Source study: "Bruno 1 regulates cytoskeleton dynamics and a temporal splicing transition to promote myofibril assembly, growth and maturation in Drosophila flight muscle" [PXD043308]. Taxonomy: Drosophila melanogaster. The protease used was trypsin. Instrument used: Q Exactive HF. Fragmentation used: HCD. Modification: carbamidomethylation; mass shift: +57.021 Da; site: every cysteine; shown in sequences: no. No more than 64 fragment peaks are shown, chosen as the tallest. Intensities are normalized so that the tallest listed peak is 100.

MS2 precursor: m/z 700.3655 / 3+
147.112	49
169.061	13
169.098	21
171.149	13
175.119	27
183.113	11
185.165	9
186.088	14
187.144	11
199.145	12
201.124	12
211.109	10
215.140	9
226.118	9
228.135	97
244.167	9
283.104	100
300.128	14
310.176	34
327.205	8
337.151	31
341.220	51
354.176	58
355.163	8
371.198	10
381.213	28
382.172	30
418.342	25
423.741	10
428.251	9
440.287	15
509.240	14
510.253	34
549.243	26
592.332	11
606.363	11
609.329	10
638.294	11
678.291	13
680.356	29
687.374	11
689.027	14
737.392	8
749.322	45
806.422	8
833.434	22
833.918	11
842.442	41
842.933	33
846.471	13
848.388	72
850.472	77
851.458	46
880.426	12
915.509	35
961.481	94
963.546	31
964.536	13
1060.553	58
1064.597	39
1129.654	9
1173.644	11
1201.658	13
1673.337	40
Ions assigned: 147.112 is y1; 310.176 is y2; 381.213 is y3; 510.253 is y4; 609.329 is y5; 680.356 is y6; 850.472 is y8; 963.546 is y9; 1064.597 is y10; 1201.658 is y11; 186.088 is b2; 300.128 is b3; 833.434 is y8-NH3; 592.332 is y11-H2O^2+; 842.442 is y15-NH3^2+; 169.061 is b2-NH3; 283.104 is b3-NH3; 382.172 is b4-NH3; 509.240 is b5-H2O; 638.294 is b6-H2O; 880.426 is b8-H2O; 341.220 is int. GLAV
Likeliest peptide: QGNVQELEHTIGLAVEAYK 99%
Modifications: none; Molecular formula: C92H147N25O31; Calculated mass: 2098.0695 Da; Matched intensity: 40%; Bonds covered: 12 of 18; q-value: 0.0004; Protein's organism: Drosophila melanogaster; Precursor neutral mass: 2098.075 Da; Stretches of unproven order: Q1-G2, V4-E8, G12-L13